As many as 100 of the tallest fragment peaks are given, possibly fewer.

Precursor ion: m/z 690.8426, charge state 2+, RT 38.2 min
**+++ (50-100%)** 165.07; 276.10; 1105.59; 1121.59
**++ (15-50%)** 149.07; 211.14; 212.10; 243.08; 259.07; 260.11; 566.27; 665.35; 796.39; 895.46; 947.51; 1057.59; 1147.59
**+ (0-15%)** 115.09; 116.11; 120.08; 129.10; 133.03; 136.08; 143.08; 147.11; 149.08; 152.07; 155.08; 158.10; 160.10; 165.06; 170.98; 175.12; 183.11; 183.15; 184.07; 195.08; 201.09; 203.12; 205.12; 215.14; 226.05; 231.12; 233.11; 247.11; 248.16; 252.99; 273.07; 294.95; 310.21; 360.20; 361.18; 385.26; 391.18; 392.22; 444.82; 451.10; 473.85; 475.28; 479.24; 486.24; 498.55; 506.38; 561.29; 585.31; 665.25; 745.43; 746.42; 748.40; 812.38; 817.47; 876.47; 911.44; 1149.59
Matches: {"M(ox)QPLVMVSSGSTK": "99%"}
Modified residues: oxidation on M1 | Chemical formula: C57H101N15O20S2 | Precursor mass error: -6.0 ppm | Cleavages seen: 9 of 12 | Source protein: Cingulin (CGN, Q9P2M7) | Protein positions: 344-356 | Protein's organism: Homo sapiens
Ions assigned:
129.10 → y(1)-H2O+
147.11 → y(1)+
212.10 → b(2)-CH4SO+
248.16 → y(2)+
259.07 → b(2)-NH3+
276.10 → b(2)+
310.21 → internal-PLV
392.22 → y(4)+
479.24 → y(5)+
486.24 → b(4)+
566.27 → y(6)+
585.31 → b(5)+
665.35 → y(7)+
796.39 → y(8)+
895.46 → y(9)+
1105.59 → y(11)+

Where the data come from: Organism of origin: Homo sapiens. The enzyme used for digestion was trypsin. Fragmentation mode: HCD.